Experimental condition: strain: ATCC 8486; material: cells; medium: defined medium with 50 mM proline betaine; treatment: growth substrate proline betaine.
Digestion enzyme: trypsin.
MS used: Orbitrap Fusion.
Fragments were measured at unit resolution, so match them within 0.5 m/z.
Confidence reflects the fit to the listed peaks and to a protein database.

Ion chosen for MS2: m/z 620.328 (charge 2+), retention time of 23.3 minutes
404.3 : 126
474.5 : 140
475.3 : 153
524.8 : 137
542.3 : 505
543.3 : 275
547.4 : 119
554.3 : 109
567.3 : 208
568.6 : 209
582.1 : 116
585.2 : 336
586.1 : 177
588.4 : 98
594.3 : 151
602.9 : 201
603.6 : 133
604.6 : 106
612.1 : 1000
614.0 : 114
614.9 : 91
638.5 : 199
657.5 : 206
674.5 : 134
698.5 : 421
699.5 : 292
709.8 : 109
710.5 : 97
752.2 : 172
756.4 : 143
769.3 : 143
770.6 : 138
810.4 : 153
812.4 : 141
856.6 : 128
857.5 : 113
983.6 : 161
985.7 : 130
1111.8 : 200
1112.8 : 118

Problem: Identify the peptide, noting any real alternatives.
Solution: KQNLVDYGFR (0.99)

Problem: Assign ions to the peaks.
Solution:
- y4, 542.3
- y5, 657.5
- b6, 698.5
- y6, 756.4
- y8, 983.6
- y9, 1111.8
- y9+i, 1112.8

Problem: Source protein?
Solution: UvrABC system protein B (uvrB, A0ABT5UUB4), residues 357 to 366.

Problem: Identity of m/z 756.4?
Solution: m/z 756.4 corresponds to y6, i.e. the last 6 residues (VDYGFR), charge 1+.

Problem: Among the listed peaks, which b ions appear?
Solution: b6.